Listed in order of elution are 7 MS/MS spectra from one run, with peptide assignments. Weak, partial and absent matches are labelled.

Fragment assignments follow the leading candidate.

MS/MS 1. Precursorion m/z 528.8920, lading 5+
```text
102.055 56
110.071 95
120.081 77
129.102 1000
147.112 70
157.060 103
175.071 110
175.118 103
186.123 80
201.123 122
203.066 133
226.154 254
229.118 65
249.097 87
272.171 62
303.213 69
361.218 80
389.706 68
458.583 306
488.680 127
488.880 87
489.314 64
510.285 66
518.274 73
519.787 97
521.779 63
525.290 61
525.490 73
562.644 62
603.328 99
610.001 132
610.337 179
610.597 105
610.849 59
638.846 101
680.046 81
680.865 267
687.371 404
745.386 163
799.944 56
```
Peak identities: y1 (175.12), y3 (361.22), y4 (489.31), y7^2 (389.71), y9^2 (518.27), y11^2 (603.33), y12^2 (638.85), y13^2 (687.37), y13^3 (458.58), y15^2 (799.94), y16^3 (562.64), y18^3 (610.00), y20^3 (680.05), b2 (203.07), b11^2 (521.78), a2 (175.07), precursor-H2O^5 (525.29), precursor-NH3^5 (525.49), E immonium (102.06), y18^3 M+1 (610.34)
Top hit: SDGKSKPLAASPKPAGLKESSDKVSR 99%
Elemental formula: C112H194N34O39
Calculated mass: 2639.4242 Da

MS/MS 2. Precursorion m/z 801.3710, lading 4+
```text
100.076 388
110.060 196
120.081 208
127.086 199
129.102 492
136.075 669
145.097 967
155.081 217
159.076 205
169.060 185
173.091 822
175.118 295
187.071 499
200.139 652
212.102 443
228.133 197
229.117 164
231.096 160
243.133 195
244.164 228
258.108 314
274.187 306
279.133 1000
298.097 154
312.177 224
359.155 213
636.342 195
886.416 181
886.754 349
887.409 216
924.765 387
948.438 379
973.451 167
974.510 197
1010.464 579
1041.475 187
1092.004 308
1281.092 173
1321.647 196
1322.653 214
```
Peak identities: y1 (175.12), y2 (312.18), y18^2 (1041.48), y19^2 (1092.00), y23^3 (886.42), y24^3 (924.77), y25^3 (948.44), y27^3 (1010.46), b2 (173.09), b4 (359.16), b2-H2O (155.08), b3-H2O (212.10), a2 (145.10), internal TG (159.08), internal GE-H2O (169.06), internal GE (187.07), internal VE (229.12), internal GEA (258.11), F immonium (120.08), y23^3 M+1 (886.75)
Top hit: ATGEADVEFVTHEDAVAAMSKDKNNMQHR at M+1 80%

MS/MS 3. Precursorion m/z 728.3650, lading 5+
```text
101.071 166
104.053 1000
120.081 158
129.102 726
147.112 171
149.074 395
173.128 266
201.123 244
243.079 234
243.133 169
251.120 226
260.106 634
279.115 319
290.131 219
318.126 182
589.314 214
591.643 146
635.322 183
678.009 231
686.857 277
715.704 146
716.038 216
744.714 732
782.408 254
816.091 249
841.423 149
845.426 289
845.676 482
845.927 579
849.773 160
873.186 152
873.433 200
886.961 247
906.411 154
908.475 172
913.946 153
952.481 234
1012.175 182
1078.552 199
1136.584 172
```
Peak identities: y14^2 (686.86), y18^2 (886.96), y18^3 (591.64), y19^2 (952.48), y19^3 (635.32), y20^3 (678.01), y21^3 (715.70), y22^3 (744.71), y23^3 (782.41), y24^3 (816.09), y25^3 (849.77), y29^3 (1012.18), b2 (260.11), b2-NH3 (243.08), internal IS-CO (173.13), internal IS (201.12), Q immonium (101.07), M immonium (104.05), F immonium (120.08), y21^3 M+1 (716.04)
Top hit: MQTDKPFDQTTISLQMGTNKGASQAGMLAPGTRR 90%
Elemental formula: C151H253N47O51S3
Calculated mass: 3636.7811 Da

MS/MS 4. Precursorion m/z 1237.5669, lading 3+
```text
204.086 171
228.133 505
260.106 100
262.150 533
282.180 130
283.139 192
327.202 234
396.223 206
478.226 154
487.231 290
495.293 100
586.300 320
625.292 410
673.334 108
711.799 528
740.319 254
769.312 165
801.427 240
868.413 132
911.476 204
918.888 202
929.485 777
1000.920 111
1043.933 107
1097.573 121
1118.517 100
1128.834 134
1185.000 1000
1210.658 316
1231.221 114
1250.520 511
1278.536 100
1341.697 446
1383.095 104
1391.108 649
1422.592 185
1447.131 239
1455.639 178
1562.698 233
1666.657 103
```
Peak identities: y2 (262.15), y4 (478.23), y5 (625.29), y6 (740.32), y7 (868.41), y9 (1118.52), y10 (1278.54), y12 (1422.59), y12^2 (711.80), y13^2 (769.31), y14 (1666.66), y16^2 (918.89), y18^2 (1043.93), y21^2 (1185.00), y22^2 (1250.52), y25^2 (1391.11), y28^2 (1562.70), b2 (228.13), b3 (327.20), b4 (487.23), b5 (586.30), b6 (673.33), b7 (801.43), b8 (929.49), b10 (1097.57), b11 (1210.66), b12 (1341.70), b8-H2O (911.48), precursor-H2O^3 (1231.22), internal VC(cam) (260.11), internal PAI (282.18), internal PGQ (283.14)
Top hit: LNVC(cam)VSKQPAIMPGQSYGLEDGSC(cam)SYKDFSESR at M+1 90%
Elemental formula: C157H245N43O55S3
Calculated mass: 3708.6858 Da

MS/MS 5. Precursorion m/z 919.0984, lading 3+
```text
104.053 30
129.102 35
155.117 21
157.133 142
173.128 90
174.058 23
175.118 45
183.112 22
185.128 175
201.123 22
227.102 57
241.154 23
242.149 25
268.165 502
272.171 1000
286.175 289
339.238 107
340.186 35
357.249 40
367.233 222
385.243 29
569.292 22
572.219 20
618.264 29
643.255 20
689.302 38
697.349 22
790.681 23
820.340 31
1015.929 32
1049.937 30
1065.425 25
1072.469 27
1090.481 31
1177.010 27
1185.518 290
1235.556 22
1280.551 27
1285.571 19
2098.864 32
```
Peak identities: y1 (175.12), y2 (272.17), y5 (618.26), y6 (689.30), y7 (820.34), y9 (1065.43), y11 (1280.55), y17^2 (1015.93), y18^2 (1072.47), y20^2 (1185.52), y22^2 (1285.57), b2 (185.13), b3 (286.18), b4 (385.24), y20-NH3^2 (1177.01), b3-H2O (268.17), b4-H2O (367.23), a2 (157.13), a4 (357.25), internal TV-CO (173.13), internal TV-H2O (183.11), internal TV (201.12), internal PE (227.10), internal PEL (340.19), internal PELTQ (569.29), internal PELTQQ (697.35), M immonium (104.05)
Top hit: ALTVPELTQQMFDSKNMMAAC(cam)DPR at M+1 90%
Elemental formula: C115H188N32O38S4
Calculated mass: 2753.2645 Da

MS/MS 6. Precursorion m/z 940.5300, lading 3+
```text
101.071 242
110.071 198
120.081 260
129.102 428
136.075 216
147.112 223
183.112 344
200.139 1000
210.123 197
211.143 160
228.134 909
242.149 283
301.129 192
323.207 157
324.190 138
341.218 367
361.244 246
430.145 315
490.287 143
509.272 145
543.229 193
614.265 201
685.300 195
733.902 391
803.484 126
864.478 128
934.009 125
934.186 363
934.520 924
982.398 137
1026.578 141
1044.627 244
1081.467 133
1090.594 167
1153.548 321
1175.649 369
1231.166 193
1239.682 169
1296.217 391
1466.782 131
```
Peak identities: y1 (147.11), y3 (361.24), y4 (490.29), y7 (803.48), y9 (1044.63), y16^2 (934.01), y19^2 (1090.59), y21^2 (1175.65), y22^2 (1239.68), y23^2 (1296.22), y23^3 (864.48), b2 (228.13), b3 (341.22), y1-H2O (129.10), y22-NH3^2 (1231.17), b2-H2O (210.12), b3-H2O (323.21), b3-NH3 (324.19), b5-NH3 (509.27), a1 (101.07), a2 (200.14), precursor-H2O^3 (934.19), precursor-NH3^3 (934.52), internal IQ (242.15), H immonium (110.07)
Top hit: QVIQGLEALKNEHNSILQSLLETLK at M+1 90%
Elemental formula: C124H212N34O40
Calculated mass: 2817.5600 Da

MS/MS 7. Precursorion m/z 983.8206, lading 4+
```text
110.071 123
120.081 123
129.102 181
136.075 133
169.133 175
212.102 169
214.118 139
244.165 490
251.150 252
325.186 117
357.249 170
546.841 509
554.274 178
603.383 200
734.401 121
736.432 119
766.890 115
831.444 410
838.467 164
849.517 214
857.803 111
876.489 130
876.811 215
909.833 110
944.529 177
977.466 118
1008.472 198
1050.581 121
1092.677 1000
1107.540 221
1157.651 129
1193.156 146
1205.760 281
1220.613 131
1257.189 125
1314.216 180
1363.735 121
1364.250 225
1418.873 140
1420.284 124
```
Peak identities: y2 (244.17), y3 (357.25), y10 (1092.68), y10^2 (546.84), y11 (1205.76), y11^2 (603.38), y14 (1418.87), b2 (251.15), b13^2 (766.89), b19^2 (1050.58), b20^3 (734.40), b21^2 (1157.65), b22^2 (1193.16), b23^2 (1257.19), b23^3 (838.47), b25^2 (1314.22), b25^3 (876.49), b26^2 (1363.74), b27^2 (1420.28), y1-H2O (129.10), internal PN (212.10), internal GGV (214.12), internal LPN (325.19), H immonium (110.07)
Top hit: HLQLAVRNDEELNKLLGGVTIAQGGVLPNIQAVLLPK at M+1 90%
Elemental formula: C176H300N50O51
Calculated mass: 3930.2419 Da

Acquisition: Sample species: Homo sapiens. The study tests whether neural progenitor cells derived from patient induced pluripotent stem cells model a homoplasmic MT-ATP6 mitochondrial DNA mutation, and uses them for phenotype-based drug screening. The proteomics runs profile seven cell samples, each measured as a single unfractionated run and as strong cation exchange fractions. Enzyme used for proteolysis: trypsin. Fragmentation by HCD.